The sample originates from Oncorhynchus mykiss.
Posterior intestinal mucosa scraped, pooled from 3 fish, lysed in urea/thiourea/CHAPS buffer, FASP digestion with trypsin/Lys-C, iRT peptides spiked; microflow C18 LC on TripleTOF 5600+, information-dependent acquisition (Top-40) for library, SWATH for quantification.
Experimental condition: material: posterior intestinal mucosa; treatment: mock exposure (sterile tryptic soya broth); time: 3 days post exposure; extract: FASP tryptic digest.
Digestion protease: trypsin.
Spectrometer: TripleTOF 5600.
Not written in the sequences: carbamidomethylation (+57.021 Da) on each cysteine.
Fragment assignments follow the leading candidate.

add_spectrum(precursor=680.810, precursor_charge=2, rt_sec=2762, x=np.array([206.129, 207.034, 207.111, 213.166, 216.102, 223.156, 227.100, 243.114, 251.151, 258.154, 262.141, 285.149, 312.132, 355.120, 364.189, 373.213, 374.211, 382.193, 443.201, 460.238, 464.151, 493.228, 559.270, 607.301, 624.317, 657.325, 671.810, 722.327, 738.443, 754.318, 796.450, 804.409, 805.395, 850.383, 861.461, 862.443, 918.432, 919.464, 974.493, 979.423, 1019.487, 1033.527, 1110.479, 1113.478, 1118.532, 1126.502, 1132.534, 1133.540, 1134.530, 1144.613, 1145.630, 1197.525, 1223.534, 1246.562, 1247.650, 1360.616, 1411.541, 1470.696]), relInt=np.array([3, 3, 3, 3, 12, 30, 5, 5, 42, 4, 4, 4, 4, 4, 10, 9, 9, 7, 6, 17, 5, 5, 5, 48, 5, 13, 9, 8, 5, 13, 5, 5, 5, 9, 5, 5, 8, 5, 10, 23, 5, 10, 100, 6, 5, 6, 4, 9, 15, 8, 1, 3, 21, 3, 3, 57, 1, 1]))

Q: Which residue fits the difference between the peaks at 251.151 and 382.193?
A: The spacing comes out at 131.042. That corresponds to methionine (M), residue mass 131.040.

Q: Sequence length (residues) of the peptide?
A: Peptide length = 11 residues.

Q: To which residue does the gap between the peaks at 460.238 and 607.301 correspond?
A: The gap amounts to 147.063; the matching residue is phenylalanine (F) at residue mass 147.068.

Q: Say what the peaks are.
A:
460.238 → y4
607.301 → y5 +F
722.327 → y6 +D
850.383 → y7 +Q
979.423 → y8 +E
1110.479 → y9 +M
1223.534 → y10 +L
251.151 → b2 +HL
382.193 → b3 +M
754.318 → b6 +EQD
443.201 → y4-NH3
493.228 → b4-H2O
223.156 → a2
671.810 → precursor-H2O++
1360.616 → precursor

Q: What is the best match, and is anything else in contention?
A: HLMEQDFPGMR
ID confidence: near certain, 99%